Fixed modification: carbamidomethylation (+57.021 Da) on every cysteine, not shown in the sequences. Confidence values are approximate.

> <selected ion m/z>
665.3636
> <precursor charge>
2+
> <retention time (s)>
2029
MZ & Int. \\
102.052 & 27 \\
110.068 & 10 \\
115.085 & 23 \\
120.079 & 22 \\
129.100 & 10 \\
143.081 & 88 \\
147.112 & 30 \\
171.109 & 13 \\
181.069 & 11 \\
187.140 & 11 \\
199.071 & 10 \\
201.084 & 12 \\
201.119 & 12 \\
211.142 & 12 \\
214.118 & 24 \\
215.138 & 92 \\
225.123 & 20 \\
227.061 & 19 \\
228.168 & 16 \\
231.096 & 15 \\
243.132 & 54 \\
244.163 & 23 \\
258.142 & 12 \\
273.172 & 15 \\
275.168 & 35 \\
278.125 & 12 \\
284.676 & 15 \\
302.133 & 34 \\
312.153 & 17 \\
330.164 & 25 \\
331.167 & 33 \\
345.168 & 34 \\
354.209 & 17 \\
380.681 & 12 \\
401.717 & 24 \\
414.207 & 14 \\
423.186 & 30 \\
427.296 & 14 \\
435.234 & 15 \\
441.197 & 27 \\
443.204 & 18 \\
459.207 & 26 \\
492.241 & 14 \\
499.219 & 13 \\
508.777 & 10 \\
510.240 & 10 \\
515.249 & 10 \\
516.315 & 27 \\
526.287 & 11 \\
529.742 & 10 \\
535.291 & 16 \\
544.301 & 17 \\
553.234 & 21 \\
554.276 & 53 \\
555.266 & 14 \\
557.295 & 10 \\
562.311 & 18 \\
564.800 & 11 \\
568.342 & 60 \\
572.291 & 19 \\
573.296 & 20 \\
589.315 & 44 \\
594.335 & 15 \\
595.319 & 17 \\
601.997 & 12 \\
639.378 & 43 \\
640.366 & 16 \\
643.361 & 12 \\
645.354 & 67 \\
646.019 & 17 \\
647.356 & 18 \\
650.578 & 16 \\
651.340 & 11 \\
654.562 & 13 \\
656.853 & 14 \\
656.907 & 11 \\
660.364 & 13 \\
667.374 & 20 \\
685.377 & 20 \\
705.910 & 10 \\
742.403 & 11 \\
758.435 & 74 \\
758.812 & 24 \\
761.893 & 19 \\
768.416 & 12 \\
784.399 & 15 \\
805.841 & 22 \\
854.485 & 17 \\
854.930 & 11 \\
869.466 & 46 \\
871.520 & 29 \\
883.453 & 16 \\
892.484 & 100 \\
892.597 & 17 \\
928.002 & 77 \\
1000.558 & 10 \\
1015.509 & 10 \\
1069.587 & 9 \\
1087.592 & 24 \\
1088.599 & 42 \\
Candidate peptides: {"ELSELIEQLQK": "99%"}
Mods: none
Molecular formula: C58H100N14O21
Precursor error: -4.6 ppm
Share of listed intensity explained: 33%
Protein: Periplakin (PPL, O60437)
Position in protein: 26-36
Residues whose order the peaks leave open: E1-L2, Q8-L9
Annotated peaks:
- 102.052: a1+
- 129.100: y1-H2O+
- 147.112: y1+
- 215.138: a2+
- 225.123: b2-H2O+
- 243.132: b2+
- 258.142: y2-NH3+
- 275.168: y2+
- 312.153: b3-H2O+
- 330.164: b3+
- 441.197: b4-H2O+
- 459.207: b4+
- 516.315: y4+
- 535.291: y9-H2O++
- 544.301: y9++
- 554.276: b5-H2O+
- 572.291: b5+
- 645.354: y5+
- 656.853: precursor-NH3++
- 685.377: b6+
- 758.435: y6+
- 854.485: y7-NH3+
- 871.520: y7+
- 1000.558: y8+
- 1069.587: y9-H2O+
- 1087.592: y9+

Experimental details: This one is from Homo sapiens. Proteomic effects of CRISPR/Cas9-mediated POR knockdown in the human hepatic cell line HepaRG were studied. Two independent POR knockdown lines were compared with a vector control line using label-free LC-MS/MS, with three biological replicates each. Sample conditions: strain: HepaRG; material: differentiated HepaRG cells. Proteins were subjected to digestion with trypsin. The instrument used was 6550 iFunnel Q-TOF LC/MS.